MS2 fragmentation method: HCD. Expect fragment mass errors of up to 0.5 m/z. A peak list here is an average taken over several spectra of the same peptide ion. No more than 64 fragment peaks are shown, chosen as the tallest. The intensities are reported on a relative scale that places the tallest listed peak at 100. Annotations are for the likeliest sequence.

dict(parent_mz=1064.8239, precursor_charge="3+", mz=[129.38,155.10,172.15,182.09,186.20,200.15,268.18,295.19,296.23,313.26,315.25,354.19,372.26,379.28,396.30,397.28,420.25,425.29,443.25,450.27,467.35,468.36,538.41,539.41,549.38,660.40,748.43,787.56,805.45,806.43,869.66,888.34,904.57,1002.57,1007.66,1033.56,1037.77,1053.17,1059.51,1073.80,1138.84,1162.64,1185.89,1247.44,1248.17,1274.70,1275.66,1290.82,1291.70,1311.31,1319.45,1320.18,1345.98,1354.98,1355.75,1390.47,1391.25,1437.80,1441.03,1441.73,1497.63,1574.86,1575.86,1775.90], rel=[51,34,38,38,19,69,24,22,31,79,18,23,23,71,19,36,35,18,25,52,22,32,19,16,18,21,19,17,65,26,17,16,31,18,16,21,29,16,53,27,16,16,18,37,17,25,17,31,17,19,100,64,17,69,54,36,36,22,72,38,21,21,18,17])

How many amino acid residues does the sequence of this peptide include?
31 amino acid residues.

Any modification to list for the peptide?
Yes. Present: carbamidomethylation on C10.

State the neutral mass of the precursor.
Subtract 1.00728 from the m/z and multiply the result by 3: 3191.450 Da.

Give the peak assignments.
{"a2": 172.15, "y3^2+ or b2-H2O": 182.09, "b2": 200.15, "b3-H2O": 295.19, "b3-NH3": 296.23, "b3": 313.26, "b9^2+": 379.28, "b4-H2O": 396.30, "b4-NH3": 397.28, "y4": 420.25, "b5-H2O": 467.35, "b6-H2O": 538.41, "y5": 549.38, "y6-NH3": 660.40, "y7": 748.43, "y8": 805.45, "y8 isotope": 806.43, "b18-H2O^2+": 869.66, "y16^2+": 888.34, "y9": 904.57, "b20-H2O^2+": 1007.66, "y10": 1033.56, "y19^2+": 1037.77, "y21^2+": 1138.84, "a13": 1162.64, "b23-H2O^2+": 1185.89, "y23^2+": 1247.44, "y12": 1274.70, "y12 isotope": 1275.66, "y24^2+": 1290.82, "y25^2+": 1319.45, "y26^2+": 1354.98, "y27^2+": 1390.47, "y13": 1437.80, "y28^2+": 1441.03, "y29^2+": 1497.63, "y14": 1574.86, "y14 isotope": 1575.86}

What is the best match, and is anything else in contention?
1. QAITAAGSGC[Carbamidomethyl]MAALDAEHYLQEVGAQEGKTD [0.99]

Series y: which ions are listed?
y4, y5, y7, y8, y9, y10, y12, y13, y14, y16, y19, y21, y23, y24, y25, y26, y27, y28 and y29.

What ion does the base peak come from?
The m/z 1319.45 peak is y25^2+, meaning the last 25 residues (GSGCMAALDAEHYLQEVGAQEGKTD), charge 2+.